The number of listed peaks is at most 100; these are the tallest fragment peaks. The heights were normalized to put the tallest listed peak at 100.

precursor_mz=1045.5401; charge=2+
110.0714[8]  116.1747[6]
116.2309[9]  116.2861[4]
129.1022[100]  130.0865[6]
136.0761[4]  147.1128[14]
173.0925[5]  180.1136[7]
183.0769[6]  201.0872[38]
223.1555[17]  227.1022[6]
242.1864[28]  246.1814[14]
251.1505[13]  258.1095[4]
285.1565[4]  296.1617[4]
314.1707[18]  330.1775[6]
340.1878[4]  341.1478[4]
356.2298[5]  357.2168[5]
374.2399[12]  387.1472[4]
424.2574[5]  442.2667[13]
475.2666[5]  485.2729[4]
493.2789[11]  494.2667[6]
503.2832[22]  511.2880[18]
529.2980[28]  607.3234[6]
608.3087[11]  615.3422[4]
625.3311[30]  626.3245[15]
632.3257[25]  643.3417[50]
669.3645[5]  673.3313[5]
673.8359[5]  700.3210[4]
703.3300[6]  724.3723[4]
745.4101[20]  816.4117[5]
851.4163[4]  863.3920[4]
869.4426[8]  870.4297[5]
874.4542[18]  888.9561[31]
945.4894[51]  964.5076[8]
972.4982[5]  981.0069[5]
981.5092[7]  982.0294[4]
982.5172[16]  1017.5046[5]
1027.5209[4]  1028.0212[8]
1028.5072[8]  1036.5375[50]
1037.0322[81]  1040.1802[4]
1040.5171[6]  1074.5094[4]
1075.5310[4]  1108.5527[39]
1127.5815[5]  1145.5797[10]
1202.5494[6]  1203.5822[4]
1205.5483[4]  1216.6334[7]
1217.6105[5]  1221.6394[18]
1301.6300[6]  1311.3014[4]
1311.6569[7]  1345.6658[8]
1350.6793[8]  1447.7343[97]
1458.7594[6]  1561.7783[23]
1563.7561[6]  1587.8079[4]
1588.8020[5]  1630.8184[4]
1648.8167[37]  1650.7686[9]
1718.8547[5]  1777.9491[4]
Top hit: EALKSNPELYAEIEEQVK
How sure: 99%
Share of listed intensity explained: 78%
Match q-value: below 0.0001
Protein match: Protein RecA (recA, B2UPW5)
Protein positions: 320-337
Measured neutral mass: 2089.066 Da
Residues the ladder does not order: E1-A2
What each peak is: 129.1022 = y1-H2O | 130.0865 = y1-NH3 | 136.0761 = immonium Y | 147.1128 = y1 | 173.0925 = a2 | 183.0769 = b2-H2O | 201.0872 = b2 | 227.1022 = internal-PE | 242.1864 = internal-LK | 246.1814 = y2 | 258.1095 = internal-EQ | 296.1617 = b3-H2O | 314.1707 = b3 | 330.1775 = internal-KSN | 340.1878 = internal-PEL | 341.1478 = internal-NPE | 356.2298 = y3-H2O | 357.2168 = y3-NH3 | 374.2399 = y3 | 424.2574 = b4-H2O | 442.2667 = b4 | 485.2729 = y4-H2O | 503.2832 = y4 | 511.2880 = b5-H2O | 529.2980 = b5 | 625.3311 = b6-H2O | 632.3257 = y5 | 643.3417 = b6 | 673.3313 = b12^2 | 673.8359 = b12^2+i | 703.3300 = internal-PELYAE | 724.3723 = y12^2 | 745.4101 = y6 | 869.4426 = b8 | 874.4542 = y7 | 888.9561 = y15^2 | 945.4894 = y8 | 964.5076 = b9-H2O | 982.5172 = b9 | 1036.5375 = precursor-H2O^2 | 1037.0322 = precursor-NH3^2 | 1108.5527 = y9 | 1127.5815 = b10-H2O | 1145.5797 = b10 | 1216.6334 = b11 | 1221.6394 = y10 | 1345.6658 = b12 | 1350.6793 = y11 | 1447.7343 = y12 | 1458.7594 = b13 | 1561.7783 = y13 | 1648.8167 = y14

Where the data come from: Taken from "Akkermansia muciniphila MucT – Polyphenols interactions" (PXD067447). Sample from Akkermansia muciniphila ATCC BAA-835. Proteolytic enzyme: trypsin. Mass spectrometer Orbitrap Exploris 480, fragmentation HCD.